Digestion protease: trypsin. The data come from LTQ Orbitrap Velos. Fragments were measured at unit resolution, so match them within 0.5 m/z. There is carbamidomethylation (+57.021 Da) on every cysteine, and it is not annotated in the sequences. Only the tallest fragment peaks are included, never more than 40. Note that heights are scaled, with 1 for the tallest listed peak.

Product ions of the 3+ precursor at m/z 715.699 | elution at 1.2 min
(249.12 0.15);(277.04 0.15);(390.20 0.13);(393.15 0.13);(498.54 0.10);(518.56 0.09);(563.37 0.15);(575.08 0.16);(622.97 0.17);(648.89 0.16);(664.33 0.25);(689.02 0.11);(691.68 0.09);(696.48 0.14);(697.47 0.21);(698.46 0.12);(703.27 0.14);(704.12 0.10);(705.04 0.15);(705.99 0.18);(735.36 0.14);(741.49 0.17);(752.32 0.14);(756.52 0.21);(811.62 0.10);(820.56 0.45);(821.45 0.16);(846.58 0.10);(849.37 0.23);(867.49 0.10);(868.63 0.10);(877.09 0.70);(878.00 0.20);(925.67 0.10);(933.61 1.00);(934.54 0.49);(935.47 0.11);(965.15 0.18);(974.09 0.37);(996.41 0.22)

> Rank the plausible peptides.
VVAIQDHTATLFNATGIDMK - 99%

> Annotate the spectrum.
393.15 y3+, 563.37 y5+, 648.89 b12++, 664.33 y6+, 705.99 b13++, 735.36 y7+, 741.49 b14++, 811.62 b16-H2O++, 820.56 b16++, 849.37 y8+, 877.09 b17++, 925.67 b18-H2O++, 974.09 y18++, 996.41 y9+